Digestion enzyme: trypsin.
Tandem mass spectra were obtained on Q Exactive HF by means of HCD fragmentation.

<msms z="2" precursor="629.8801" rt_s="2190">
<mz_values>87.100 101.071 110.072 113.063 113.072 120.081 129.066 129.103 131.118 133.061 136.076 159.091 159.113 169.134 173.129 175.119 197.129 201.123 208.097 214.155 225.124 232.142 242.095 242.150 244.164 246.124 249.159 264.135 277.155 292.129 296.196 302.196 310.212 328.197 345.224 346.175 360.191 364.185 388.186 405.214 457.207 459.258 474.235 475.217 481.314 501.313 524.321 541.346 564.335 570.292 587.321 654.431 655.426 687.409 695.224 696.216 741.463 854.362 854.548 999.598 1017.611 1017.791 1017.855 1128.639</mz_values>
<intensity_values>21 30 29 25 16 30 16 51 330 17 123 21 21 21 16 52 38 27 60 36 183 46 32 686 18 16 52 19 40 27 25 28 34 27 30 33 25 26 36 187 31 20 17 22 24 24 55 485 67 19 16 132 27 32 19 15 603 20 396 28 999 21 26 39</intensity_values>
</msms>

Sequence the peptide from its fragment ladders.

At charge 2+, a precursor m/z of 629.8801 gives a neutral mass of 1257.746 Da.

y series (read from the C-terminus; start 19.018, water plus a proton):
y1 175.119: +156.101 = R
y2 232.142: +57.023 = G
y3 345.224: +113.082 = L/I
y5 541.346: +196.122 = maybe P + V; order not shown
y6 654.431: +113.085 = L/I
y7 741.463: +87.032 = S
y8 854.548: +113.085 = L/I
y9 1017.611: +163.063 = Y
Remainder from the last y ion to MH+: 241.14 = maybe L/I + Q; order not shown

b series from the N-terminal end, starting value H+ (1.007):
b2 242.150: +241.143 = maybe L/I + Q; order not shown
b3 405.214: +163.064 = Y

Partial sequence: {241.143}YLSL{196.122}LGR. Leu and Ile weigh the same, so both are written L.

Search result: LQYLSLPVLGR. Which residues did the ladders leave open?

The gap of 241.143 is LQ, calculated 241.143.
The gap of 196.122 is PV, calculated 196.121.
Whole peptide: calculated 1257.745 Da, measured 1257.746.

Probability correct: 0.99
Fragment matches:
imm. Q 101.071
imm. Y 136.076
internal PV-CO 169.134
internal LS-CO 173.129
y1 175.119
internal PV 197.129
internal LS 201.123
a2 214.155
b2-NH3 225.124
y2 232.142
b2 242.150
internal YL-CO 249.159
internal QY-CO 264.135
internal YL 277.155
internal QY 292.129
internal LPV 310.212
y3-NH3 328.197
y3 345.224
internal YLS-H2O 346.175
internal YLS 364.185
b3-NH3 388.186
b3 405.214
y5-NH3 524.321
y5 541.346
y10-H2O++ 564.335
b5-H2O 587.321
y6 654.431
y7 741.463
y8 854.548
y9-H2O 999.598
y9 1017.611
y10-NH3 1128.639